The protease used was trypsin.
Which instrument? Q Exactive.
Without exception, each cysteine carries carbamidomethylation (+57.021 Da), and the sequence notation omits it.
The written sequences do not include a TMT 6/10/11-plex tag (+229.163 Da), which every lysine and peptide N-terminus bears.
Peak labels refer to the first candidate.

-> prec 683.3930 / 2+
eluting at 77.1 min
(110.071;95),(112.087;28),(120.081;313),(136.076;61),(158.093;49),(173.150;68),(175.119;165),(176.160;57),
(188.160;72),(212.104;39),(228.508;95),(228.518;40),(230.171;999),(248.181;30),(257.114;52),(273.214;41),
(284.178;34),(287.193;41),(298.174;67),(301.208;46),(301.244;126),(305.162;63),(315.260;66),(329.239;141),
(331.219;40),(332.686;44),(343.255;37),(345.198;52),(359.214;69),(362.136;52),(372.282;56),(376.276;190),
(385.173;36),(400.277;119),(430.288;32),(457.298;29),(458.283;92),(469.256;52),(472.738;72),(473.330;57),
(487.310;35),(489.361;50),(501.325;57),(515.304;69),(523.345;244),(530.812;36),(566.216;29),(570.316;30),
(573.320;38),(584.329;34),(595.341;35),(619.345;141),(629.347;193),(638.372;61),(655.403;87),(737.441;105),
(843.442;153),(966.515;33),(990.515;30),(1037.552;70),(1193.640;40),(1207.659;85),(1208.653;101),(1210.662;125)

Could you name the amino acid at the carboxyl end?
K (lysine).

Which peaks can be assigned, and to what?
376.276	y1 +K
523.345	y2 +F
638.372	y3 +D
737.441	y4 +V
966.515	y6 +ND
1037.552	y7 +A
329.239	b1 +V
400.277	b2 +A
629.347	b4 +ND
843.442	b6 +VD
990.515	b7 +F
301.244	a1
372.282	a2
120.081	imm(F)
230.171	whole tag

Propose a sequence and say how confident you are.
* VANDVDFK (confidence 0.99)

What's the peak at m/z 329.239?
m/z: 329.239 | Ion: b1 | Description: the first residue (V), charge 1+

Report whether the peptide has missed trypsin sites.
No missed sites.

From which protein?
Cell morphogenesis protein PAG1 (TAO3, P40468), residues 1091 to 1098.